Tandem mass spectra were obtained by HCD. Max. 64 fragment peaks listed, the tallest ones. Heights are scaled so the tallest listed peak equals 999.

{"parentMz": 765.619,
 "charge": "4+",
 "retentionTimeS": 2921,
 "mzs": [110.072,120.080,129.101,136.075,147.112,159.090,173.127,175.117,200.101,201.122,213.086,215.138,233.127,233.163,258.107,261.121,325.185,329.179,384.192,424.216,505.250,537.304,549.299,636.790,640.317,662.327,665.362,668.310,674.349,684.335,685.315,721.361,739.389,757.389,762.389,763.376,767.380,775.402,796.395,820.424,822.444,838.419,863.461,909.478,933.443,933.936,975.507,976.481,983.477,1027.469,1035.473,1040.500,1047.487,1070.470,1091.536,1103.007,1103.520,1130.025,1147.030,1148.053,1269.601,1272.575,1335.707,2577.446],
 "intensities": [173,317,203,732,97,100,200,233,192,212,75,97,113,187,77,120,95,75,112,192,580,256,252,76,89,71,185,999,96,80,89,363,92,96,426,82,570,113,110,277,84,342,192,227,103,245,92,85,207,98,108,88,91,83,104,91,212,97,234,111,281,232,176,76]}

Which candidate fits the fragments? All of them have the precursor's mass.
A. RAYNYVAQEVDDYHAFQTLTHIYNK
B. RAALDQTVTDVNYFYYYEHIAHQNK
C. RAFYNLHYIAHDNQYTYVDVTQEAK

Option A, RAYNYVAQEVDDYHAFQTLTHIYNK. Matched b and y ions per candidate: 14 for A, 3 for B and 2 for C.

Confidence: very high
Explained peaks: 668.310 is b(5); 136.075 is imm(Y); 505.250 is b(4); 767.380 is b(6); 838.419 is b(7); 120.080 is imm(F); 1269.601 is y(21)-NH3²⁺; 820.424 is b(7)-H2O; 537.304 is y(4); 1147.030 is y(19)²⁺; 129.101 is y(1)-H2O; 200.101 is internal AQ; 424.216 is y(3); 1335.707 is y(11); 110.072 is imm(H); 775.402 is y(6); 384.192 is b(6)²⁺; 933.443 is y(15)²⁺; 1027.469 is b(17)-NH3²⁺; 147.112 is y(1); 215.138 is internal TL; 674.349 is y(5); 757.389 is y(6)-H2O; 1047.487 is y(17)²⁺; 1103.007 is y(18)-NH3²⁺; 640.317 is a(5); 258.107 is internal QE